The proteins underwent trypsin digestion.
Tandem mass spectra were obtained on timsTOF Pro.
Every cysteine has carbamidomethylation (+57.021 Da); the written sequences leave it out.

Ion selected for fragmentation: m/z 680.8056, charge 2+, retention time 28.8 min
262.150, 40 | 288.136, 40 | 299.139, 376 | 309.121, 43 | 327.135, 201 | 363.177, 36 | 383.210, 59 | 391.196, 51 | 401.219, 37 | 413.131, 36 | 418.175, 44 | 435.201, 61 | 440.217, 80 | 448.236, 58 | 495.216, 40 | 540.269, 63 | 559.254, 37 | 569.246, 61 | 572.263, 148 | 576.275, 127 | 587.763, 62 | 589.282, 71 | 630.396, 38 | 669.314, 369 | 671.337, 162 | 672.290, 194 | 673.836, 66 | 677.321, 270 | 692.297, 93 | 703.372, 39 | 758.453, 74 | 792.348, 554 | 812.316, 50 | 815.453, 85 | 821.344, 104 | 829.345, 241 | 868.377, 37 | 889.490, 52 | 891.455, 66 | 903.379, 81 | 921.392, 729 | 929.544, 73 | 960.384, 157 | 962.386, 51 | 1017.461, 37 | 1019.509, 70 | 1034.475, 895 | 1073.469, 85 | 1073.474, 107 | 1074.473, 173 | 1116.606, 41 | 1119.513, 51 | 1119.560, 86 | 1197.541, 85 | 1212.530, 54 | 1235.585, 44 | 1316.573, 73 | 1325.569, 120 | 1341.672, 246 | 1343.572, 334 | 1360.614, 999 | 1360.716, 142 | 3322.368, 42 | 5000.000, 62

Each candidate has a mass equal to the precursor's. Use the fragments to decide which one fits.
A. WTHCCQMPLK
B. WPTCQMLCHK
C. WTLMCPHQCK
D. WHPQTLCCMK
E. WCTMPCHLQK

Which one? C, WTLMCPHQCK.

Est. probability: 99%
Annotated peaks: b2 288.14, b3-H2O 383.21, b3 401.22, y3-NH3 418.18, y3 435.20, y4 572.26, y9^2+ 587.76, y5 669.31, parent-NH3^2+ 672.29, y6-NH3 812.32, y6 829.35, y7 960.38, y8 1073.47